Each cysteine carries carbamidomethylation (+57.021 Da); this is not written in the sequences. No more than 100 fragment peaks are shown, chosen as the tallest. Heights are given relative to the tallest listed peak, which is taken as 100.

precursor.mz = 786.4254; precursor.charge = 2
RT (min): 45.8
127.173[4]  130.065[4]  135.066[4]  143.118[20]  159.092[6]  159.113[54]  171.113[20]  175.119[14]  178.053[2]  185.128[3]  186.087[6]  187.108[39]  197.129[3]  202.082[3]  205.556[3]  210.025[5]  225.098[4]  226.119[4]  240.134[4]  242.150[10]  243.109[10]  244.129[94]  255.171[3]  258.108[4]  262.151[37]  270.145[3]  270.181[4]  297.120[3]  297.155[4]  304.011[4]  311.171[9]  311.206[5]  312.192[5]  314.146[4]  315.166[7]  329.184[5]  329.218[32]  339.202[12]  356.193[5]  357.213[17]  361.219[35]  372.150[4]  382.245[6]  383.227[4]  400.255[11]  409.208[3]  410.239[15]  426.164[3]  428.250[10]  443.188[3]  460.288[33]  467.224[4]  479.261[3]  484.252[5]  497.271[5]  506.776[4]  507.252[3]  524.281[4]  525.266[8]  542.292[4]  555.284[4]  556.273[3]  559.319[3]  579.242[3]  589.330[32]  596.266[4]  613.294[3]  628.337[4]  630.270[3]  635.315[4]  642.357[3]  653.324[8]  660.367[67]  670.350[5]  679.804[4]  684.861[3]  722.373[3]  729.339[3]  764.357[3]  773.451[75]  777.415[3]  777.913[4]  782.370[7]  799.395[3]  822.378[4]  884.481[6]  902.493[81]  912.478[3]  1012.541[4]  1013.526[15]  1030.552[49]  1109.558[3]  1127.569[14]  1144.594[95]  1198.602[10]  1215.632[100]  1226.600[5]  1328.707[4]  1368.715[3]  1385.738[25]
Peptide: SVGLANQELAEVVSR [almost certain]
Mods: none; Chemical formula: C66H114N20O24; Mass error: +3.0 ppm; Bond coverage: 13 of 14; Protein match: Arginase-2, mitochondrial (ARG2, P78540); Precursor neutral mass: 1570.836 Da; Order taken from the database: S1-V2
Matched peaks: y(1) 175.119; y(2) 262.151; y(3) 361.219; y(4) 460.288; y(5) 589.330; y(6) 660.367; y(7) 773.451; y(8) 902.493; y(9) 1030.552; y(10) 1144.594; y(11) 1215.632; y(12) 1328.707; y(13) 1385.738; b(2) 187.108; b(3) 244.129; b(4) 357.213; b(5) 428.250; b(6) 542.292; b(7) 670.350; b(8) 799.395; b(9) 912.478; y(6)-H2O 642.357; y(8)-H2O 884.481; y(9)-H2O 1012.541; y(9)-NH3 1013.526; y(9)-H2O++ 506.776; y(10)-NH3 1127.569; y(11)-NH3 1198.602; y(13)-NH3 1368.715; y(13)-NH3++ 684.861; b(3)-H2O 226.119; b(4)-H2O 339.202; b(5)-H2O 410.239; b(6)-H2O 524.281; b(6)-NH3 525.266; b(7)-NH3 653.324; b(8)-NH3 782.370; a(2) 159.113; a(4) 329.218; a(5) 400.255; precursor-H2O++ 777.415; precursor-NH3++ 777.913; GL-CO internal 143.118; GL internal 171.113; LA internal 185.128; AN internal 186.087; GLA internal 242.150; NQ internal 243.109; QE internal 258.108; VGL internal 270.181; ANQ internal 314.146; GLAN internal 356.193; NQE internal 372.150; ANQE internal 443.188

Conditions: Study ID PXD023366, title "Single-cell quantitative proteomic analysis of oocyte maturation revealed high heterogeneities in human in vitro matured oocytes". This sample is of Homo sapiens origin. Conditions of this sample: material: oocyte (single cell); time: metaphase II; treatment: in vivo maturation. The digest was prepared with trypsin. The peptide ions were fragmented by HCD; the mass spectrometer was Q Exactive HF.